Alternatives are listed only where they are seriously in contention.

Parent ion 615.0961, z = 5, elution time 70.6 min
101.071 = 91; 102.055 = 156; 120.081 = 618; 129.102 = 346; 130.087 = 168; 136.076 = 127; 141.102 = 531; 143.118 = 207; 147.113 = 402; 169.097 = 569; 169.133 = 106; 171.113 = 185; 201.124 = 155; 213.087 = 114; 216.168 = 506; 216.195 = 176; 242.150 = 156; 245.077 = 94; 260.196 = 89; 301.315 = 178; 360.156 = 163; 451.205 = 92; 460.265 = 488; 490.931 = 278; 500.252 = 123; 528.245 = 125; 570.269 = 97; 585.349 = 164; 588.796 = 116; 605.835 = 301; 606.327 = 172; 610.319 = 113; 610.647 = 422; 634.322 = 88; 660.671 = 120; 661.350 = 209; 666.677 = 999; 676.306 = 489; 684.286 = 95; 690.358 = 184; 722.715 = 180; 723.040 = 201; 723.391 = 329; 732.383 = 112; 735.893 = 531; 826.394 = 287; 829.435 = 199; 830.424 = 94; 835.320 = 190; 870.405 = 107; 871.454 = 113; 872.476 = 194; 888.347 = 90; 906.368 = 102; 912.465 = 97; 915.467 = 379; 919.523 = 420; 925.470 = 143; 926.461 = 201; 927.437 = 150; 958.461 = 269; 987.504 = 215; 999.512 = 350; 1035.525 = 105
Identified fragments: 120.081 [Imm-F] | 129.102 [y1-18] | 130.087 [y1-17] | 136.076 [Imm-Y] | 143.118 [a2] | 147.113 [y1] | 171.113 [b2] | 260.196 [y2] | 360.156 [internal-PFN[+0.9840]] | 490.931 [y12^3+] | 528.245 [internal-PAPFN[+0.9840]] | 610.647 [y15^3+] | 634.322 [y16^3+] | 666.677 [y17^3+] | 690.358 [y18^3+] | 735.893 [y12^2+] | 835.320 [b10] | 888.347 [b11-18] | 906.368 [b11] | 915.467 [y15^2+] | 999.512 [y17^2+]
Candidate sequences:
* VASASGGSCDAPAPAPFN[+0.9840]HRPGRPYCPFIK, probability 85%
Mods: deamidation on N18 | Share of listed intensity explained: 41% | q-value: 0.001 | From protein: Drebrin (Dbn1, Q9QXS6) | Protein positions: 300-329 | Species: Mus musculus | Measured neutral mass: 3070.444 Da

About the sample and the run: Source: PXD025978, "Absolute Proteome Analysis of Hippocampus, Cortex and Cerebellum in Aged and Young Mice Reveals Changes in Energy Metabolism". Sample species: Mus musculus. Experimental condition: strain: C57BL/10J; extract: SDS lysate, MED FASP LysC and trypsin digest. Cleaved with trypsin. The fragmentation method was HCD, and the measurements were made on Q Exactive HF.